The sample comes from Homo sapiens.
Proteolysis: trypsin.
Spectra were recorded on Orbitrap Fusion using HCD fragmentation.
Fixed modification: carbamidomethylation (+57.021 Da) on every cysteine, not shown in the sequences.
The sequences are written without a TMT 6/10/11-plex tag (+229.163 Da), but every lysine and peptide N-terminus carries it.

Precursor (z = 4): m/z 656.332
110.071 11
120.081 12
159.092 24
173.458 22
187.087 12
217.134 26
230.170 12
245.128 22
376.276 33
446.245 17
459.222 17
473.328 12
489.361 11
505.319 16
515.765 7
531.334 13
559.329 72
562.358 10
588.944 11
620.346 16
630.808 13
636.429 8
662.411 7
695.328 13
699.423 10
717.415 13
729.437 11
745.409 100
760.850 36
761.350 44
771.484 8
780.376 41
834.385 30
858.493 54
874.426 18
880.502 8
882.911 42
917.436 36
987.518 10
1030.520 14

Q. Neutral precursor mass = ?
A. 2621.299 Da, where the mass equals 4 times (m/z − 1.00728).

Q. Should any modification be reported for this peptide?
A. No.

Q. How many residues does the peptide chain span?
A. The peptide is 17 residues long.

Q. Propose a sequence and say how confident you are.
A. ESIWLPFMETELHCDEK (confidence 99%)

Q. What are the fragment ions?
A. b4 = 745.409; b3 = 559.329; b5 = 858.493; y10^2+ M+1 = 761.350; y12^2+ = 882.911; y4 = 780.376; y10^2+ = 760.850; y5 = 917.436; y1 = 376.276; y11^2+ = 834.385; int PF-CO = 217.134; imm. W = 159.092; int PF = 245.128; b2 = 446.245; y5^2+ = 459.222; y2 = 505.319; y3 = 620.346; y6 = 1030.520; y8^2+ = 630.808; y9^2+ = 695.328; a4 = 717.415; a3 = 531.334; tag ion = 230.170; imm. F = 120.081; y12^3+ = 588.944; imm. H = 110.071; y6^2+ = 515.765

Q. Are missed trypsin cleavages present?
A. Missed cleavages: none.

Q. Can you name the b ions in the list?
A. b2, b3, b4 and b5.